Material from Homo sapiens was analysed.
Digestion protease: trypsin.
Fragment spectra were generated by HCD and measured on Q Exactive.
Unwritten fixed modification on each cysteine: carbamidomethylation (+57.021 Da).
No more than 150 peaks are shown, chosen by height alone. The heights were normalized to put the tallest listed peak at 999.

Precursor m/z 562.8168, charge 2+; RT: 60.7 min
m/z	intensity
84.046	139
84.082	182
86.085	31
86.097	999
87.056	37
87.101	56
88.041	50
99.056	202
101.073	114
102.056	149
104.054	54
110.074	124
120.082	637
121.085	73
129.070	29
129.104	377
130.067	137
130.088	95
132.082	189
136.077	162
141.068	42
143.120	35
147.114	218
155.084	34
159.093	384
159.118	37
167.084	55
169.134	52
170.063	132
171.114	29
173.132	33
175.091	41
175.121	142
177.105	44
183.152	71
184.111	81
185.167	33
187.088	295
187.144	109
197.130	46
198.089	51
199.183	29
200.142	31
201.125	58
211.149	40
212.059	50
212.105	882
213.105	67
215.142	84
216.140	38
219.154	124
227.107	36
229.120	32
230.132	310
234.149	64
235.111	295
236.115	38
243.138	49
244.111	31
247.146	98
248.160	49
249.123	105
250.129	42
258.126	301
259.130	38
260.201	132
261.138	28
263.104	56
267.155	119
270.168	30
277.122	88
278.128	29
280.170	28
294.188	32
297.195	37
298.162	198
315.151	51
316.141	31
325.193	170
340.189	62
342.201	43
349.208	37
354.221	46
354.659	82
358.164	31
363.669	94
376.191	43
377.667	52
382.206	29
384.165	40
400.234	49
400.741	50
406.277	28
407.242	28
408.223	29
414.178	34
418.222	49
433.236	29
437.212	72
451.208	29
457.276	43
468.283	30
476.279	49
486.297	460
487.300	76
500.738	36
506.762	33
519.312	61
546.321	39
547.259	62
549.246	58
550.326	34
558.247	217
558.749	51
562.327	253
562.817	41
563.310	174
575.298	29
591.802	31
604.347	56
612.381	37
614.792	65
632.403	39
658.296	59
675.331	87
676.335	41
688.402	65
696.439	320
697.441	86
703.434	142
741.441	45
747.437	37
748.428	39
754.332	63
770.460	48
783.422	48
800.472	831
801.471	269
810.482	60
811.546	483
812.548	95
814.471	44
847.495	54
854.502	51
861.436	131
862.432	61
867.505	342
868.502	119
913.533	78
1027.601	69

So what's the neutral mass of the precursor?
From (m/z − 1.00728) × 2 we get 1123.619 Da.

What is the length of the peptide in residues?
10 residues long.

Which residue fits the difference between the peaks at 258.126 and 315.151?
The distance between the peaks is 57.025, which fits the residue mass of glycine (G), 57.021.

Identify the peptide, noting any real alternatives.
{"AWGNPLPELK": "99%"}

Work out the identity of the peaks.
147.11 y1 +K, 260.20 y2 +L, 486.30 y4 +PE, 696.44 y6 +PL, 810.48 y7 +N, 867.51 y8 +G, 258.13 b2 +AW, 315.15 b3 +G, 129.10 y1-H2O, 130.09 y1-NH3, 468.28 y4-H2O, 230.13 a2, 562.82 parent 2+, 325.19 internal-NPL, 340.19 internal-LPE, 84.05 imm E-H2O, 84.08 imm K-NH3, 86.10 imm L/I, 87.06 imm N, 102.06 imm E, 159.09 imm W, 87.10 imm L/I M+1, 259.13 b2 M+1, 487.30 y4 M+1, 697.44 y6 M+1, 868.50 y8 M+1

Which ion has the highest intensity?
m/z 86.097 is assigned as imm L/I, that is, the immonium ion of leucine or isoleucine.

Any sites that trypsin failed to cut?
No missed cleavages.

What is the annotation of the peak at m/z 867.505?
The ion y8 gives the peak at m/z 867.505; it corresponds to the last 8 residues (GNPLPELK), charge 1+.